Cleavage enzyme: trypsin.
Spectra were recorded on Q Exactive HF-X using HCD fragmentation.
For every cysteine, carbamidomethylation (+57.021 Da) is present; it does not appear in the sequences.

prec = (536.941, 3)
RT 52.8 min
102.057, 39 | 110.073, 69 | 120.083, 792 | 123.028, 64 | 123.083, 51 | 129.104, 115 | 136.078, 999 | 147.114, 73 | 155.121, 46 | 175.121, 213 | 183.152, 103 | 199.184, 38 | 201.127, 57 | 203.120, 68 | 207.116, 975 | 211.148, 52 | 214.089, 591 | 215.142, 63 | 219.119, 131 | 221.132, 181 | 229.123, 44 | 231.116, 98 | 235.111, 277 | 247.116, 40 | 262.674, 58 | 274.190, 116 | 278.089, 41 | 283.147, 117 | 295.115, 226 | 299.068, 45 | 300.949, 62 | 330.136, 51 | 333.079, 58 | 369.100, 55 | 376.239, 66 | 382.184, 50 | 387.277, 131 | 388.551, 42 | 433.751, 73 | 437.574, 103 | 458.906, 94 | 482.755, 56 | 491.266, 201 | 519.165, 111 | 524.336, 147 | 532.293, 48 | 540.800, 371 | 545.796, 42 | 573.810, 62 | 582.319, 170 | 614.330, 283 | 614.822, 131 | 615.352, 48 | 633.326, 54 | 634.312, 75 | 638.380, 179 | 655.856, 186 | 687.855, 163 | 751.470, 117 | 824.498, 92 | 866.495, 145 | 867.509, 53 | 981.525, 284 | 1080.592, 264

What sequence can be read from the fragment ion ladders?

The precursor m/z of 536.941 at charge 3+ translates to a neutral mass of 1607.801 Da.

The y series is read from the C-terminus and starts from water plus a proton (19.018):
y1 175.121: +156.103 = R
y2 274.190: +99.069 = V
y3 387.277: +113.087 = L/I
y4 524.336: +137.059 = H
y5 638.380: +114.044 = N
y6 751.470: +113.090 = L/I
y7 866.495: +115.025 = D
y8 981.525: +115.030 = D
y9 1080.592: +99.067 = V
End of the y ladder to MH+: 528.22 = a gap (residues unknown)

The b ladder begins at 1.007 (a proton) and is read from the N-terminus:
b2 235.111: +234.104 = possibly A + Y, or F + S, or H + P
b3 382.184: +147.073 = F

Across the two ladders, b 382.184 to the complement of y 1080.592: 147.04 = M(+15.99)

Combined: <234.104>FM(+15.99)VDDLNHLVR. These steps give only the mass of each gap. L is written for L/I.

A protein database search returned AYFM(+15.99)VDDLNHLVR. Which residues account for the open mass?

- AY: calculated 234.100, observed 234.104
Its calculated mass is 1607.777 Da, and the precursor gives 1607.801.

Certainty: very strong, 99%
Assigned peaks: 110.073 is imm(H); 120.083 is imm(F); 136.078 is imm(Y); 175.121 is y1; 201.127 is internal DL-CO; 207.116 is a2; 219.119 is internal M(+15.99)V-CO; 229.123 is internal DL; 235.111 is b2; 247.116 is internal M(+15.99)V; 262.674 is y4²⁺; 274.190 is y2; 295.115 is internal FM(+15.99); 330.136 is internal VDD; 376.239 is y6²⁺; 382.184 is b3; 387.277 is y3; 433.751 is y7²⁺; 458.906 is y11³⁺; 482.755 is y8-NH3²⁺; 491.266 is y8²⁺; 524.336 is y4; 532.293 is y9-NH3²⁺; 540.800 is y9²⁺; 638.380 is y5; 655.856 is y11-CH4SO²⁺; 687.855 is y11²⁺; 751.470 is y6; 866.495 is y7; 981.525 is y8; 1080.592 is y9